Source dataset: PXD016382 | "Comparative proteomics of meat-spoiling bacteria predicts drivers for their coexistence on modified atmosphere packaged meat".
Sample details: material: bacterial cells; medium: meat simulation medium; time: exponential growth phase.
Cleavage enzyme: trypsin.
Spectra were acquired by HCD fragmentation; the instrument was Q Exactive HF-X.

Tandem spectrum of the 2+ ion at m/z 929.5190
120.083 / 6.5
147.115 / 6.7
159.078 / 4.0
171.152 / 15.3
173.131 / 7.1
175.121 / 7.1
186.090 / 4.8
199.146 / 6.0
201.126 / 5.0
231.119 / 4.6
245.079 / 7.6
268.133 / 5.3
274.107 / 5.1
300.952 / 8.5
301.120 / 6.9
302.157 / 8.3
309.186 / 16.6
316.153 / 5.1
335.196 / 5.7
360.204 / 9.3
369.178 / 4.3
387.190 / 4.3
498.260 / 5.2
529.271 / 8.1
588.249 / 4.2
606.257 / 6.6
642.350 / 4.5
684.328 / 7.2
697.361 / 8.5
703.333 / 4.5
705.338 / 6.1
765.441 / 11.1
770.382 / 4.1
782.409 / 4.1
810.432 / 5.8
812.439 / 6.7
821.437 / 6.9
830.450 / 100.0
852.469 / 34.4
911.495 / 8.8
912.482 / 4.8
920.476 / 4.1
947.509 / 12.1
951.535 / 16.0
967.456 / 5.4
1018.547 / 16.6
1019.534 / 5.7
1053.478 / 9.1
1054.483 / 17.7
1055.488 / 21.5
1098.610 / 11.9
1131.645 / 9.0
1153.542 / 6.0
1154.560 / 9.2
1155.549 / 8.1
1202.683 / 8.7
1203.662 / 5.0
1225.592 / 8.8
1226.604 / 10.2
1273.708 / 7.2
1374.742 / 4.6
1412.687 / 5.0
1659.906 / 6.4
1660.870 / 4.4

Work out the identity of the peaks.
830.450: y16²⁺, 1018.547: y9, 171.152: a2, 947.509: y8, 697.361: y6, 529.271: internal PSTTAA, 1273.708: y12, 821.437: y16-H2O²⁺, 147.115: y1, 1659.906: y16, 199.146: b2, 335.196: y3, 498.260: y4, 1374.742: y13, 387.190: internal PSTT

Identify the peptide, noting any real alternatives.
VVPSTTAAIAHIAQYSTK
Chance of being right: 0.99

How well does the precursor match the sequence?
Against the calculated m/z of 929.5071, the error is +12.8 ppm.

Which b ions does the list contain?
b2.

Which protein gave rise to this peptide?
Gamma-glutamyl phosphate reductase (proA, A0A2X0QBY5, Brochothrix thermosphacta), residues 320 to 337.